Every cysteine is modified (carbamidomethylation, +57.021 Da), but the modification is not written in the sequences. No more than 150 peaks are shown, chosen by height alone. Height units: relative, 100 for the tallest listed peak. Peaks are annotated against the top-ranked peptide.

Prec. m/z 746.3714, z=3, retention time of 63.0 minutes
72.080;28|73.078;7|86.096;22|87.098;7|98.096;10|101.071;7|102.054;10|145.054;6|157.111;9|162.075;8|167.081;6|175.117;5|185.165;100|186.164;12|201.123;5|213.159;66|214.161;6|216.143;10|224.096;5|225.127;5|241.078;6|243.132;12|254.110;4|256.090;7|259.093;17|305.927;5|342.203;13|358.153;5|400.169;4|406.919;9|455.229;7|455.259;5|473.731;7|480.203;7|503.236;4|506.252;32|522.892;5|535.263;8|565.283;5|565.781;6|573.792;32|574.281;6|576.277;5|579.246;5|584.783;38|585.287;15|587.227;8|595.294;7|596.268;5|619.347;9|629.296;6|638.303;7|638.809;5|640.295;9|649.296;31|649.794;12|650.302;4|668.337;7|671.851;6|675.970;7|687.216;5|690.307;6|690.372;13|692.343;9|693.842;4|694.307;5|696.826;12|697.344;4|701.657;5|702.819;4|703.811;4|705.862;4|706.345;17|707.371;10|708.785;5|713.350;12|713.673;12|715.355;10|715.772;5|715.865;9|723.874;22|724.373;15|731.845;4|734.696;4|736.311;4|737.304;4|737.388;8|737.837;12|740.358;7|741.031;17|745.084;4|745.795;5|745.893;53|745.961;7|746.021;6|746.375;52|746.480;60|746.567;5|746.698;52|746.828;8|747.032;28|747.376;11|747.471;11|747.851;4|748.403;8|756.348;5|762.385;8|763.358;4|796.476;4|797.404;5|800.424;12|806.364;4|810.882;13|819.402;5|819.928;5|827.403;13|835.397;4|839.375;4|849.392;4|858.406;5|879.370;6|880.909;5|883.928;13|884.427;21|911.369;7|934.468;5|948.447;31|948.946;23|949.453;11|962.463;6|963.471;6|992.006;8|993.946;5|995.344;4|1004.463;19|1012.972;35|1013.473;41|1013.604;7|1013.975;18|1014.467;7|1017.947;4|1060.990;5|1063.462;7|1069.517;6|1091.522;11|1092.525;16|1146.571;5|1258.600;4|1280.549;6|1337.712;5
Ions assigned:
175.117,y1
506.252,y4
619.347,y5
690.372,y6
1146.571,y11
573.792,y11++
649.296,y12++
762.385,y14++
819.402,y15++
883.928,y16++
948.447,y17++
1012.972,y18++
1069.517,y19++
213.159,b2
342.203,b3
827.403,b7
1091.522,b9
565.283,y11-NH3++
1280.549,y12-NH3
640.295,y12-H2O++
696.826,y13-H2O++
810.882,y15-NH3++
1004.463,y18-NH3++
1060.990,y19-NH3++
1258.600,b11-NH3
185.165,a2
740.358,precursor-H2O+++
243.132,LE internal
259.093,EE internal
72.080,immonium V
86.096,immonium L/I
101.071,immonium Q
102.054,immonium E
214.161,b2 isotope
565.781,y11-NH3++ isotope
649.794,y12++ isotope
650.302,y12++ 2nd isotope
884.427,y16++ isotope
948.946,y17++ isotope
949.453,y17++ 2nd isotope
1013.473,y18++ isotope
1013.975,y18++ 2nd isotope
Call: VLEEENLIEPSSQGAITTER plus a sodium ion in place of a proton (+21.982 Da), site not determined
P(correct): 0.90
Source protein: Transcriptional regulator (HFX_1141, I3R3P7) | Protein positions: 50-69 | Precursor neutral mass: 2236.092 Da

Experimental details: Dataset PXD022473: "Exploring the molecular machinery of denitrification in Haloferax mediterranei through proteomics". The sample originates from Haloferax mediterranei ATCC 33500. The study characterises the membrane proteome of the haloarchaeon Haloferax mediterranei grown anaerobically with nitrate (denitrifying conditions). Membranes were solubilised with Triton X-100 into micelles, which were enriched for denitrification enzymes by two anion-exchange chromatography steps, and the crude extract and eluates were analysed by LC-MS/MS. Sample details: strain: R-4 (ATCC 33500); material: membrane fraction (detergent micelles); genotype: wild type; treatment: anaerobic with 50 mM nitrate (denitrifying); time: 6 days anaerobic incubation; medium: 20% salt water with 0.5% yeast extract; extract: Triton X-100 solubilised membrane proteins; method: reversed-phase peptide LC, positive ESI QTOF, Auto MS/MS. Protease used: trypsin. Tandem mass spectra were obtained by CID.